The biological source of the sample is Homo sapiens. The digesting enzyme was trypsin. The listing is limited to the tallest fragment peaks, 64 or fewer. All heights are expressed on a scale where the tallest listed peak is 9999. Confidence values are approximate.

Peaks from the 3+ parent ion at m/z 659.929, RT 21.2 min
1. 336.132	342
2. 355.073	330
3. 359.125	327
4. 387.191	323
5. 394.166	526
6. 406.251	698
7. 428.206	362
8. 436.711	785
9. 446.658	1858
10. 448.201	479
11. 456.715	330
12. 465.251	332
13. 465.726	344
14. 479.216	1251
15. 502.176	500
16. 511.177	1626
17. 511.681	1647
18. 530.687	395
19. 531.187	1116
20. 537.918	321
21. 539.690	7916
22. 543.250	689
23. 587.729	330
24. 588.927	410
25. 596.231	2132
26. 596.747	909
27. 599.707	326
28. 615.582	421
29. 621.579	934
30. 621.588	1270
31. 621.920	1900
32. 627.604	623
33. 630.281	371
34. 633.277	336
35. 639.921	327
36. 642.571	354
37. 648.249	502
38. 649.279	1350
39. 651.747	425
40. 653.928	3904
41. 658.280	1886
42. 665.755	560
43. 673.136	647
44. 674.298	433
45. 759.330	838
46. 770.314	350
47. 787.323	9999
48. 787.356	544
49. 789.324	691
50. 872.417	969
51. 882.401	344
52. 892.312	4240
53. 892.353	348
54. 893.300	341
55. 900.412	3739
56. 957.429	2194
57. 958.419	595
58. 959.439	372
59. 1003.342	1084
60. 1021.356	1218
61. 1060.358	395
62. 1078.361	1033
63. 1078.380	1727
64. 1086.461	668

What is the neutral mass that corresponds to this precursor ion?
Neutral mass: 1976.765 Da; formula: (m/z − 1.00728) × 3.

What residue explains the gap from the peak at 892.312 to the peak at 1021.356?
The gap comes to 129.044. The residue that fits is glutamate (E), residue mass 129.043.

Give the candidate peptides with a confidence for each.
DQREEELGEY[Phospho]Y[Phospho]MKK (99%)

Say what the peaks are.
mz,ion
406.251,y3
649.279,y4
892.312,y5
446.658,y5++
1021.356,y6
511.177,y6++
1078.380,y7
539.690,y7++
596.231,y8++
621.588,y13+++
658.280,b5
787.323,b6
394.166,b6++
900.412,b7
957.429,b8
479.216,b8++
1086.461,b9
1003.342,y6-H2O
502.176,y6-H2O++
1060.358,y7-H2O
530.687,y7-H2O++
531.187,y7-NH3++
587.729,y8-NH3++
651.747,y9-H2O++
882.401,b7-H2O
630.281,a5
759.330,a6
872.417,a7
653.928,p-H2O+++
543.250,int(QREE)
673.136,int(GEY[Phospho]Y[Phospho])
511.681,y6++ iso1
621.920,y13+++ iso1